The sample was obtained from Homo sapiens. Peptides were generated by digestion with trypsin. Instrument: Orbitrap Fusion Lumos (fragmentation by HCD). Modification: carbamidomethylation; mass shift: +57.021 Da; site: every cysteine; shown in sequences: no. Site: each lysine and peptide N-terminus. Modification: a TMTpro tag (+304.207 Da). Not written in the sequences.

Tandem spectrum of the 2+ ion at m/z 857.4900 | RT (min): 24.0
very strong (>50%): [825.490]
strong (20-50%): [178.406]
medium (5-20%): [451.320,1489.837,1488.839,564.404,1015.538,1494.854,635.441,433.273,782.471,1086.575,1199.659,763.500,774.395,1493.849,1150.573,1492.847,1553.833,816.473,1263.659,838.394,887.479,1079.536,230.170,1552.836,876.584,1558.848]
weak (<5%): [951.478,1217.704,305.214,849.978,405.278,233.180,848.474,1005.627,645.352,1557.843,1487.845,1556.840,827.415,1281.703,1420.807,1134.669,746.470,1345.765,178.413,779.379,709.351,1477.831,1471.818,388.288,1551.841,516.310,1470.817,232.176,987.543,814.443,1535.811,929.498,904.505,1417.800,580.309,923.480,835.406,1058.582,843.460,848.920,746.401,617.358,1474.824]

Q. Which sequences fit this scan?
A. QM(ox)EELQALK
Probability correct: 0.99

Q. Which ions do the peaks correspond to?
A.
305.214	tag ion
405.278	a1
433.273	b1
451.320	y1
516.310	b2-CH4SO
564.404	y2
580.309	b2
635.441	y3
645.352	b3-CH4SO
709.351	b3
746.470	y4-NH3
763.500	y4
774.395	b4-CH4SO
825.490	prec-CH4SO^2
838.394	b4
876.584	y5
887.479	b5-CH4SO
923.480	a5
951.478	b5
1005.627	y6
1015.538	b6-CH4SO
1079.536	b6
1086.575	b7-CH4SO
1134.669	y7
1150.573	b7
1199.659	b8-CH4SO
1217.704	y8-CH4SO
1263.659	b8
1281.703	y8

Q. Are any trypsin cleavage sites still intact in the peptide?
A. No missed cleavages.